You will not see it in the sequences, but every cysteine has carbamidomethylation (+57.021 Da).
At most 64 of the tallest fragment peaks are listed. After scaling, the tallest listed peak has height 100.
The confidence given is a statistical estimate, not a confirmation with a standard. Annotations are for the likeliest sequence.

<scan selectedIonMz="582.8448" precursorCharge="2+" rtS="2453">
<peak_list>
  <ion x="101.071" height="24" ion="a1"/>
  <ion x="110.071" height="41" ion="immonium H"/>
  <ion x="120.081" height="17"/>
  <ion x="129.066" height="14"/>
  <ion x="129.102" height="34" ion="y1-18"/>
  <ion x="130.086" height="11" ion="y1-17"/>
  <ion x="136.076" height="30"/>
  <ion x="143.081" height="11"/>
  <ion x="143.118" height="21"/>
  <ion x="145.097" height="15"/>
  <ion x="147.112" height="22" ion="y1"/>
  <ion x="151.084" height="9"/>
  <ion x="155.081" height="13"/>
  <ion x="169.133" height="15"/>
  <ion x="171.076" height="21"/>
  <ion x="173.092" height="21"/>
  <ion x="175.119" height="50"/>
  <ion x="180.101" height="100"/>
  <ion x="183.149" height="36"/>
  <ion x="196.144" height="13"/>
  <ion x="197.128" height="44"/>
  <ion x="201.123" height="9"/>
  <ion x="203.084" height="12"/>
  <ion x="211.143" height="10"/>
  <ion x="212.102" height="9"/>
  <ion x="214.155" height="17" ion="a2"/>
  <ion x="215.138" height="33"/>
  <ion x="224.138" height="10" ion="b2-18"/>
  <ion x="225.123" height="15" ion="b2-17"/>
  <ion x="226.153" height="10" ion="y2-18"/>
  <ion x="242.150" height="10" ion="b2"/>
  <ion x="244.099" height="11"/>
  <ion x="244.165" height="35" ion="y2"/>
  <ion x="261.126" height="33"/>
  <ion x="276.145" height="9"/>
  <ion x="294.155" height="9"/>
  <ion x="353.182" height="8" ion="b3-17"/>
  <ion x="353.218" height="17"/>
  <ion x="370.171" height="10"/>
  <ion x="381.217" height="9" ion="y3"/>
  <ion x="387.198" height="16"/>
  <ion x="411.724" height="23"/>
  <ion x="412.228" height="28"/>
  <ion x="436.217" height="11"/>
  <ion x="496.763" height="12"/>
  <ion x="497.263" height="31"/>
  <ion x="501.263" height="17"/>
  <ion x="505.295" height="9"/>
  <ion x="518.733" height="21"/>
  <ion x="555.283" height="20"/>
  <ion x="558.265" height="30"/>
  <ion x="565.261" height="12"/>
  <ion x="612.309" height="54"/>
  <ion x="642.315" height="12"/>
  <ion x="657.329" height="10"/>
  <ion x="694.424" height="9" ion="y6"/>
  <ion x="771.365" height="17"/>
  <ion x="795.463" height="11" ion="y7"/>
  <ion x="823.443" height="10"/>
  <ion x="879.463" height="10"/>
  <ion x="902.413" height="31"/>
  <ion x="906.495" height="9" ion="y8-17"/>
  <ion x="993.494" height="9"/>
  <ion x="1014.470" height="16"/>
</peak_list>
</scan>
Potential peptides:
- QLQTLLSHPK 0.90
PTMs: none
Formula: C52H89N15O15
Monoisotopic mass: 1163.6663 Da
Mass error: +7.5 ppm
Share of listed intensity explained: 22%
Backbone bonds with an ion: 6 of 9
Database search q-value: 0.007
Measured neutral mass: 1163.675 Da

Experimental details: Proteins were digested with trypsin. Recorded with HCD fragmentation (instrument: Q Exactive).